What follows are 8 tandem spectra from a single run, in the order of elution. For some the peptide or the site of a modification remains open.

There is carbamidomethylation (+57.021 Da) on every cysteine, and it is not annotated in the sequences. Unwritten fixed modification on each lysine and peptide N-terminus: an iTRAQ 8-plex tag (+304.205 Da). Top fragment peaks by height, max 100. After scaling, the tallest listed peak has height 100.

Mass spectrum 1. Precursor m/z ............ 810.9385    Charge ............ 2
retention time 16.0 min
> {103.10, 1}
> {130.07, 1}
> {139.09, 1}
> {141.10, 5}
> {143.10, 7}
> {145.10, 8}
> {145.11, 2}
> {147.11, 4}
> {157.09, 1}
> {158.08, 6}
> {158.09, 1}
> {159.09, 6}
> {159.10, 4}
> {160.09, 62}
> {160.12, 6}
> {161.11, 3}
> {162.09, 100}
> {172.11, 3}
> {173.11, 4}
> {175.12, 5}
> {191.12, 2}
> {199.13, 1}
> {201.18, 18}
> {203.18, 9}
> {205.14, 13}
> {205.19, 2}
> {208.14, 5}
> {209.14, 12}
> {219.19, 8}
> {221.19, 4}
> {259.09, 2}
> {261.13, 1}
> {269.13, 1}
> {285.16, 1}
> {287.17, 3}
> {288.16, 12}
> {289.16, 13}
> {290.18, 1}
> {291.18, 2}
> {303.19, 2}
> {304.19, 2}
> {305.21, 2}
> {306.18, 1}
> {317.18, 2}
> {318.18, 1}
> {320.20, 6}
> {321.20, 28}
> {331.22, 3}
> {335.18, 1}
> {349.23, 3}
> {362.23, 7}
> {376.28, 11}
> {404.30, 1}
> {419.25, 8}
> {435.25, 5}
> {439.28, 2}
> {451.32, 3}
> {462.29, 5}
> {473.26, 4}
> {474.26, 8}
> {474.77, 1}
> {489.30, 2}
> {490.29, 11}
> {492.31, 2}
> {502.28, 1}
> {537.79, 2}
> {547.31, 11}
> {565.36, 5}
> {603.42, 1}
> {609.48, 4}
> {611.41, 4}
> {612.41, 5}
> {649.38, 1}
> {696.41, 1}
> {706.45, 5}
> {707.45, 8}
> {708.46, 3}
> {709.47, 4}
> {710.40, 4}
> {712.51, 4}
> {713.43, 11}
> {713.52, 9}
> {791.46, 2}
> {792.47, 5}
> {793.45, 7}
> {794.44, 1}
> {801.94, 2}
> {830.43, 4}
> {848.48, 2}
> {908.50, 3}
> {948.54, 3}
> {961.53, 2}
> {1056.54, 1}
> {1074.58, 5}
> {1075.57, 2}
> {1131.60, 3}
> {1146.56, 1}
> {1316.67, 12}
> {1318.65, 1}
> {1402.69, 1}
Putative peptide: GGAGP(ox)P(ox)GPEGGK (0.40)
Annotated peaks:
mz,ion
451.32,y(1)
565.36,y(3)
791.46,y(5)
848.48,y(6)
961.53,y(7)
1074.58,y(8)
537.79,y(8)++
1131.60,y(9)
362.23,b(1)
419.25,b(2)
490.29,b(3)
547.31,b(4)
830.43,b(7)
1056.54,b(9)
462.29,a(3)
801.94,p-H2O++

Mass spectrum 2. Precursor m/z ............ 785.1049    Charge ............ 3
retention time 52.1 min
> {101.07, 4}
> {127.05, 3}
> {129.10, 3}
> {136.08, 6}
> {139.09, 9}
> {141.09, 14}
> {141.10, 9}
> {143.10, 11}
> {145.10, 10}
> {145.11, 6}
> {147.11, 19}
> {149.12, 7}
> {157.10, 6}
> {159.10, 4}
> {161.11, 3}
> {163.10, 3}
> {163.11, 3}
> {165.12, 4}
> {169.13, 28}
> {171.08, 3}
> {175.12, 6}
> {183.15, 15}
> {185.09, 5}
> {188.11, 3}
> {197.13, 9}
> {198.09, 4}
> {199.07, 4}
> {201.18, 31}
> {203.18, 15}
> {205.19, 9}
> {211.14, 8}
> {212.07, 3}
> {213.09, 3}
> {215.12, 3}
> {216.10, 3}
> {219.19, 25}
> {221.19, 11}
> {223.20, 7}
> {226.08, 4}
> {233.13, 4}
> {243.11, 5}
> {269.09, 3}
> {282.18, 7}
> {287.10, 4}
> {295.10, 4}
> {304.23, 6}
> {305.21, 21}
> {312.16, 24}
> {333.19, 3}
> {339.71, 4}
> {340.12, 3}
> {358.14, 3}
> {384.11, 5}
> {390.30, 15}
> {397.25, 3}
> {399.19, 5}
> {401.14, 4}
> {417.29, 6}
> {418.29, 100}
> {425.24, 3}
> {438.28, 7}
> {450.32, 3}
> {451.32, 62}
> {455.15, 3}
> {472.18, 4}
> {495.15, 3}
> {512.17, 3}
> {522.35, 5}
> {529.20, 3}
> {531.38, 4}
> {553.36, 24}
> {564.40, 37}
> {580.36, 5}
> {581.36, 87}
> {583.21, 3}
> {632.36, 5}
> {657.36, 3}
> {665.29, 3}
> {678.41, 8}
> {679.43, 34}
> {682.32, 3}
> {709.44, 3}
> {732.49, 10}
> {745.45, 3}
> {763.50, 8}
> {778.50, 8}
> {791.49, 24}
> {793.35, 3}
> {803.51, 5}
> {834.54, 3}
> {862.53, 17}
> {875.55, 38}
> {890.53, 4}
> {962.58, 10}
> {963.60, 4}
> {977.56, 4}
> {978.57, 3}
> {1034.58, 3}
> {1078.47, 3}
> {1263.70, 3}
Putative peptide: LYPIAN(deam)GNNQSPVDIK via the M+1 peak (0.90)
Annotated peaks:
mz,ion
451.32,y(1)
564.40,y(2)
679.43,y(3)
778.50,y(4)
875.55,y(5)
438.28,y(5)++
962.58,y(6)
418.29,b(1)
581.36,b(2)
678.41,b(3)
791.49,b(4)
862.53,b(5)
977.56,b(6)
1034.58,b(7)
390.30,a(1)
553.36,a(2)
763.50,a(4)
834.54,a(5)
157.10,int(SP-CO)
169.13,int(PV-CO)
183.15,int(PI-CO)
185.09,int(SP)
197.13,int(PV)
198.09,int(QS-H2O)
211.14,int(PI)
216.10,int(QS)
243.11,int(NQ)
282.18,int(PIA)
287.10,int(N(deam)GN)
312.16,int(PVD)
358.14,int(AN(deam)GN)
399.19,int(SPVD)
401.14,int(N(deam)GNN)
425.24,int(PVDI)
101.07,immonium Q
136.08,immonium Y
305.21,whole tag

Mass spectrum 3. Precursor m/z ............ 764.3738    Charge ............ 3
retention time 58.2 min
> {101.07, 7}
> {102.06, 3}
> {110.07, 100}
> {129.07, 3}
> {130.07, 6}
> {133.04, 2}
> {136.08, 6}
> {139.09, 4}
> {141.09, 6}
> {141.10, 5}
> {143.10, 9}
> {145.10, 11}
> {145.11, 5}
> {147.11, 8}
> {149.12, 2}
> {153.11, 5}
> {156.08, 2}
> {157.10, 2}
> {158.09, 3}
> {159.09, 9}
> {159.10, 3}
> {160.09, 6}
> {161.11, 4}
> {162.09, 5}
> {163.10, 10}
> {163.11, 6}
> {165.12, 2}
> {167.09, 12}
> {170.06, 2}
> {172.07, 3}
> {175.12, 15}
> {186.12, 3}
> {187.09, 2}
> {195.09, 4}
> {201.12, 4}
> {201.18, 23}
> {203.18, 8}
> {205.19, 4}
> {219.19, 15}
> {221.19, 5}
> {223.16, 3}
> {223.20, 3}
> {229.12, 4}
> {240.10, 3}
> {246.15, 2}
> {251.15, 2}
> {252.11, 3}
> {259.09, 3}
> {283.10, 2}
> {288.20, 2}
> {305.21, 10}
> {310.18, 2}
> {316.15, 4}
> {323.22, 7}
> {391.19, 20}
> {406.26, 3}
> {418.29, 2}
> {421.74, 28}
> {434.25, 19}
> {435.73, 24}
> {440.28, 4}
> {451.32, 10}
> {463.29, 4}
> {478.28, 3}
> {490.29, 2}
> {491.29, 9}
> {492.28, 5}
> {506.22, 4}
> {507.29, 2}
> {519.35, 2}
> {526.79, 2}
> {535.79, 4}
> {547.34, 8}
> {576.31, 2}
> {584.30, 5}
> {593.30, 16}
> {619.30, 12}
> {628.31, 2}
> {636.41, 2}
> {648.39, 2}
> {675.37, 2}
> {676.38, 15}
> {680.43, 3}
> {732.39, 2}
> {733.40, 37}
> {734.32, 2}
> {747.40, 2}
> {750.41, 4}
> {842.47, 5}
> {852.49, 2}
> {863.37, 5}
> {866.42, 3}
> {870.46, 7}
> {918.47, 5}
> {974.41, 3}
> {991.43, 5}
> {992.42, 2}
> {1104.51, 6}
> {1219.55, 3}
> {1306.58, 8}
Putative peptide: ELEGHISDLQEDLDSER via the M+2 peak (0.99)
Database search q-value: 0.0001
Annotated peaks:
mz,ion
175.12,y(1)
391.19,y(3)
506.22,y(4)
619.30,y(5)
734.32,y(6)
863.37,y(7)
991.43,y(8)
1104.51,y(9)
1219.55,y(10)
1306.58,y(11)
434.25,b(1)
547.34,b(2)
676.38,b(3)
733.40,b(4)
870.46,b(5)
435.73,b(5)++
492.28,b(6)++
535.79,b(7)++
593.30,b(8)++
158.09,y(1)-NH3
974.41,y(8)-NH3
526.79,b(7)-H2O++
584.30,b(8)-H2O++
406.26,a(1)
519.35,a(2)
648.39,a(3)
842.47,a(5)
167.09,int(GH-CO)
195.09,int(GH)
201.12,int(IS)
223.16,int(HI-CO)
229.12,int(DL)
251.15,int(HI)
316.15,int(ISD)
101.07,immonium Q
102.06,immonium E
110.07,immonium H
305.21,whole tag

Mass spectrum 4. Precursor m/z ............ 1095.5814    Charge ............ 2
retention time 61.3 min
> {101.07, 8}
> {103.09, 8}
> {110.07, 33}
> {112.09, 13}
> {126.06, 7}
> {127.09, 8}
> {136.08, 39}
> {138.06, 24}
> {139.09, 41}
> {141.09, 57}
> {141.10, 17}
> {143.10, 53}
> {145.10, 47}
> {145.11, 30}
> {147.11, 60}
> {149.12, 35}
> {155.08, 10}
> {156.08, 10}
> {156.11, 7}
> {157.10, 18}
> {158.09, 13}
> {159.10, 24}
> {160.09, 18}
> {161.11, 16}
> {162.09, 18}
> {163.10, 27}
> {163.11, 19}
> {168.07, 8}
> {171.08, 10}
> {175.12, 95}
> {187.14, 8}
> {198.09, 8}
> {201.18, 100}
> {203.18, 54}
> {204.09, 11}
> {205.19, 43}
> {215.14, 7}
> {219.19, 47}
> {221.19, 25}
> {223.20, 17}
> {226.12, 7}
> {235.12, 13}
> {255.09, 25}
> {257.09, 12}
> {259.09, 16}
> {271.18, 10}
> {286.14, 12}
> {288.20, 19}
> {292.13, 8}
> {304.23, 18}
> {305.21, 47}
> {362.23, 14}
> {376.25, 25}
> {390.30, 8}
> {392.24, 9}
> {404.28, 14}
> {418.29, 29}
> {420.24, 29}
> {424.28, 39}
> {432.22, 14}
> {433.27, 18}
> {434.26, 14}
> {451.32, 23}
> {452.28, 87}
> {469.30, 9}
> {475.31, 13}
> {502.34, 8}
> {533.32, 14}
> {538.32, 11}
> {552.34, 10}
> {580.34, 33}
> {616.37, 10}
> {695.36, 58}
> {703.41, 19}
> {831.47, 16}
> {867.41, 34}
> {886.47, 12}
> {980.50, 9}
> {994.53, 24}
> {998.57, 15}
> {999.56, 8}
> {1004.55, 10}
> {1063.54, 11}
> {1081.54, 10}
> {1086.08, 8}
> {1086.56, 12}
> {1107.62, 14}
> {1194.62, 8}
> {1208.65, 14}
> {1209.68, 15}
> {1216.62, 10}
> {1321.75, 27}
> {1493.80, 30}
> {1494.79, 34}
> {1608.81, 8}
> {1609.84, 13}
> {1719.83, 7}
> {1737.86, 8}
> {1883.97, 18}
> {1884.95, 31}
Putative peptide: FQDGDLTLYQSNTILR via the M+2 peak (0.99)
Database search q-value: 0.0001
Annotated peaks:
mz,ion
175.12,y(1)
288.20,y(2)
502.34,y(4)
616.37,y(5)
703.41,y(6)
831.47,y(7)
994.53,y(8)
1107.62,y(9)
1208.65,y(10)
1321.75,y(11)
1493.80,y(13)
1608.81,y(14)
452.28,b(1)
580.34,b(2)
695.36,b(3)
867.41,b(5)
980.50,b(6)
1081.54,b(7)
1194.62,b(8)
158.09,y(1)-NH3
271.18,y(2)-NH3
1719.83,y(15)-NH3
1063.54,b(7)-H2O
1883.97,b(14)-NH3
424.28,a(1)
552.34,a(2)
1086.08,p-NH3++
286.14,int(GDL)
101.07,immonium Q
112.09,immonium R-NH3
136.08,immonium Y
1494.79,y(13) M+1

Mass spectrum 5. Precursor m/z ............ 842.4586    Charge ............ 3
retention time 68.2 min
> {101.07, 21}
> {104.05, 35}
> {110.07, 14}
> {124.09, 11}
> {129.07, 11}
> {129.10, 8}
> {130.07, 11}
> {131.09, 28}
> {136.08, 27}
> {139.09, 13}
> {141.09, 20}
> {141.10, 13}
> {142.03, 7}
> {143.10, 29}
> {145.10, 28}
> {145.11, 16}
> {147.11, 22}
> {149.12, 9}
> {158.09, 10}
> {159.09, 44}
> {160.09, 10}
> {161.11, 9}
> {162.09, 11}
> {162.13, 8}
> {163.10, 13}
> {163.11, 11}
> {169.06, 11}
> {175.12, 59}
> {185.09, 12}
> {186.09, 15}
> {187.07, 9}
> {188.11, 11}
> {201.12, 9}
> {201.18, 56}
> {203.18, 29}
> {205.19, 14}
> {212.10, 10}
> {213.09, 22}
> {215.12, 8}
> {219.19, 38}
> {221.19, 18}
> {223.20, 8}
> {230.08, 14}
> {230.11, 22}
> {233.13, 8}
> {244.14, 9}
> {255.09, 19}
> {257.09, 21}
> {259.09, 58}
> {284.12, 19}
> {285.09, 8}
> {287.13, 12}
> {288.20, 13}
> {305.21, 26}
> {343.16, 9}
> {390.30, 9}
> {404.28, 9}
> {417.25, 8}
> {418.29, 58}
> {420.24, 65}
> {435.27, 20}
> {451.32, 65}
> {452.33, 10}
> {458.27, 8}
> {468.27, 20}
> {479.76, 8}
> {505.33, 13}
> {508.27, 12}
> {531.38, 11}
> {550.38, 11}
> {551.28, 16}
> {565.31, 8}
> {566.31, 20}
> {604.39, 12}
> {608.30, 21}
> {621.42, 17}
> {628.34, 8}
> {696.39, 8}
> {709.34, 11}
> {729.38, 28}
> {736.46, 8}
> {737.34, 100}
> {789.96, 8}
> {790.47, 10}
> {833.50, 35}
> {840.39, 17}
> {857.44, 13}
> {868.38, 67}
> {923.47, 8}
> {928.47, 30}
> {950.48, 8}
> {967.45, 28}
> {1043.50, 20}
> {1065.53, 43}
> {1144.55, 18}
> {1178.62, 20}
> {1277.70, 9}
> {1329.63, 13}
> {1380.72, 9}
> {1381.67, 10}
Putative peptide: ISVGSDSDLVIWDPDAVK via the M+1 peak (0.99)
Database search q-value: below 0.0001
Annotated peaks:
mz,ion
451.32,y(1)
550.38,y(2)
621.42,y(3)
736.46,y(4)
833.50,y(5)
417.25,y(5)++
418.29,b(1)
505.33,b(2)
604.39,b(3)
1065.53,b(8)
1178.62,b(9)
1277.70,b(10)
923.47,y(14)-H2O++
390.30,a(1)
159.09,immonium W

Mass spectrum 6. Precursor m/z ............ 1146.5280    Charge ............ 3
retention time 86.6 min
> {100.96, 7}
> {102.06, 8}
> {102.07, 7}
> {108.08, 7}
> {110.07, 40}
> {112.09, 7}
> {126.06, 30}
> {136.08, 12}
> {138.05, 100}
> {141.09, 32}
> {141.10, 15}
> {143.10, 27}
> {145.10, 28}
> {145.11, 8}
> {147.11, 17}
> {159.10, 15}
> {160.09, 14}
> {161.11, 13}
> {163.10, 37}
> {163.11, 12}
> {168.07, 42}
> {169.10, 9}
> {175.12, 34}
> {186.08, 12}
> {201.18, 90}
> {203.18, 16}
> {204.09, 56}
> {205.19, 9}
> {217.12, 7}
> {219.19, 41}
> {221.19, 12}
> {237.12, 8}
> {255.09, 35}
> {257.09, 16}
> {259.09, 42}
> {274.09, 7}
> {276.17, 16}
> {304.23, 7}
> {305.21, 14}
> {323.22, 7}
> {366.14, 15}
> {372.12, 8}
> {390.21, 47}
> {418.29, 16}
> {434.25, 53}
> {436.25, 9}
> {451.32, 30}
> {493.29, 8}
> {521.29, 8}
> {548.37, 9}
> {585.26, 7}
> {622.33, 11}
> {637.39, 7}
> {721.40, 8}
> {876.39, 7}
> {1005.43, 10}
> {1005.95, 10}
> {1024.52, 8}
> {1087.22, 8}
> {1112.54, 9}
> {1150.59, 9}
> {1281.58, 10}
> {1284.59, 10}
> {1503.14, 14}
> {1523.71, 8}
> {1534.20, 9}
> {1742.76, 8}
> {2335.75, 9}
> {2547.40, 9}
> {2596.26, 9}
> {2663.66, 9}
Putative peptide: ESTVFEDLSDEAERDEYELLCPDNTR via the M+1 peak (0.90)
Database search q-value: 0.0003
Annotated peaks:
mz,ion
175.12,y(1)
276.17,y(2)
390.21,y(3)
1005.43,y(16)++
434.25,b(1)
521.29,b(2)
622.33,b(3)
721.40,b(4)
1112.54,b(7)
1281.58,b(19)++
585.26,y(5)-NH3
1005.95,b(15)-NH3++
493.29,a(2)
102.06,immonium E
112.09,immonium R-NH3
136.08,immonium Y

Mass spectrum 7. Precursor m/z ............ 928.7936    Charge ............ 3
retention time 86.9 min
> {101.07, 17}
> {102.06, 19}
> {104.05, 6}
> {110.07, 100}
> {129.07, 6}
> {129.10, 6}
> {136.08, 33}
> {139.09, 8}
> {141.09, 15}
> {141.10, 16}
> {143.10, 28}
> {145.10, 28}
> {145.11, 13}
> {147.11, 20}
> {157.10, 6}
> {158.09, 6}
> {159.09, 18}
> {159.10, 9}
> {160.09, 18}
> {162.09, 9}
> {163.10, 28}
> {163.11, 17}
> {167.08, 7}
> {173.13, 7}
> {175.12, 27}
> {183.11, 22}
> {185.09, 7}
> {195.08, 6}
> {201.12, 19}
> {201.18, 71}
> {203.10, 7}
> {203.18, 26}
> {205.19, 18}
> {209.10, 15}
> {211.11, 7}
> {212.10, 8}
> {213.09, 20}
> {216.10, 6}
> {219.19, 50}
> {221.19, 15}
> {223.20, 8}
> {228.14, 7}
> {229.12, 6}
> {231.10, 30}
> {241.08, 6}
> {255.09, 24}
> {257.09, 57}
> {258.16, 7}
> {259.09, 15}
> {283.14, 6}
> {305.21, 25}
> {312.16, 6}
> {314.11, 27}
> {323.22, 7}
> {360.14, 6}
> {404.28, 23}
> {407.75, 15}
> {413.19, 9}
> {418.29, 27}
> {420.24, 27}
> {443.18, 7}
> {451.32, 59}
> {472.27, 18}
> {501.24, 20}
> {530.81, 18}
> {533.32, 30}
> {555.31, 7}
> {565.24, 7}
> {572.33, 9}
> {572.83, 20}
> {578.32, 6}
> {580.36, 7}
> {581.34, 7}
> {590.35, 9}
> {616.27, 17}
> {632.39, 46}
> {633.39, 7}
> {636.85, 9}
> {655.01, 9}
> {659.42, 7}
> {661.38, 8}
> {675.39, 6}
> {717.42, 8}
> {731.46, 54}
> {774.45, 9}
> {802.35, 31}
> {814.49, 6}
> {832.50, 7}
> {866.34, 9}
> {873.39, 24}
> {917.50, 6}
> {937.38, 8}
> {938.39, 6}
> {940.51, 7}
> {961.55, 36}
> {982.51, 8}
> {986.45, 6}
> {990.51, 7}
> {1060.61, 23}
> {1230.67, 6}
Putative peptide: DLVVTEVTEETVNLAWDNEM(ox)R via the M+1 peak (0.95)
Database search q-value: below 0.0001
Annotated peaks:
mz,ion
175.12,y(1)
565.24,y(4)
866.34,y(6)
937.38,y(7)
420.24,b(1)
533.32,b(2)
632.39,b(3)
731.46,b(4)
832.50,b(5)
961.55,b(6)
1060.61,b(7)
158.09,y(1)-NH3
258.16,y(2)-CH4SO
501.24,y(4)-CH4SO
814.49,b(5)-H2O
102.06,immonium E
104.05,immonium M
159.09,immonium W
305.21,whole tag

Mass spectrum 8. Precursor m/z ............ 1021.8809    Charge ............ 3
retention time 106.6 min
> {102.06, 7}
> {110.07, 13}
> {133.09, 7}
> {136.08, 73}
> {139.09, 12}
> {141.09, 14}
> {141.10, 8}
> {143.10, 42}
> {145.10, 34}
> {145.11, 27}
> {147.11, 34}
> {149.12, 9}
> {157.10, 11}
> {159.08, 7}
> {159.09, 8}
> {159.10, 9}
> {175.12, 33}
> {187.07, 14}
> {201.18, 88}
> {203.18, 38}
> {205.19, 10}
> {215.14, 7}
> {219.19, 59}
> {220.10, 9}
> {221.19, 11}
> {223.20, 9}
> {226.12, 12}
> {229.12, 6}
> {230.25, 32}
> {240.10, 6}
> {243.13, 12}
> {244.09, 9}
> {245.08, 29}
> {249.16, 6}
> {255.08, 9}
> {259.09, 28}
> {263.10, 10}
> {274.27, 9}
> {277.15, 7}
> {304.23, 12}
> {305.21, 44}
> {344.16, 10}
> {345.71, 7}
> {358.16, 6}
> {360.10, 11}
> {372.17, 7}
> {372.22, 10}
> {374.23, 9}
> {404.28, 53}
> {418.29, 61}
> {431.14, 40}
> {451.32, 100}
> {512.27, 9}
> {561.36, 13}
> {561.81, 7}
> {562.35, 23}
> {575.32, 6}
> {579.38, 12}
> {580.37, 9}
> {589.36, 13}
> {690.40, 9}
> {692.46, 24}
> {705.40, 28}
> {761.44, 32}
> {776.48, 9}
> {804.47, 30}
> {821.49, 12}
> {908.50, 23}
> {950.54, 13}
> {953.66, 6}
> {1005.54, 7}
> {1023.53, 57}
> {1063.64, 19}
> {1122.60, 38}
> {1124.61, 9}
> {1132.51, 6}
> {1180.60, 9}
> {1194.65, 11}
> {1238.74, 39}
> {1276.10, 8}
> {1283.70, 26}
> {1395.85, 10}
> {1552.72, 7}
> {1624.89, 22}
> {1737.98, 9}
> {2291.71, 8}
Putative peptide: VGQTAFDVADEDILGYLEELQK via the M+2 peak (0.99)
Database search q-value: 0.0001
Annotated peaks:
mz,ion
451.32,y(1)
579.38,y(2)
692.46,y(3)
821.49,y(4)
950.54,y(5)
1063.64,y(6)
1283.70,y(8)
1624.89,y(11)
404.28,b(1)
589.36,b(3)
690.40,b(4)
761.44,b(5)
908.50,b(6)
1023.53,b(7)
1122.60,b(8)
1552.72,b(12)
562.35,y(2)-NH3
804.47,y(4)-NH3
1005.54,b(7)-H2O
561.36,a(3)
358.16,int(EDI)
360.10,int(DED)
372.17,int(LEE)
431.14,int(ADED)
102.06,immonium E
136.08,immonium Y
305.21,whole tag

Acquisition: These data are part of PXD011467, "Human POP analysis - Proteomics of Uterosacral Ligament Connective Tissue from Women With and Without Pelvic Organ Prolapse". Species sampled: Homo sapiens. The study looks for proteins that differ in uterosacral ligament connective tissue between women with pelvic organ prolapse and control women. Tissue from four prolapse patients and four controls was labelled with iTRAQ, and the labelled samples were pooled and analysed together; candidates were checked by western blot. Sample conditions: material: uterosacral ligament connective tissue. Proteolytic enzyme: trypsin. MS used: Q Exactive.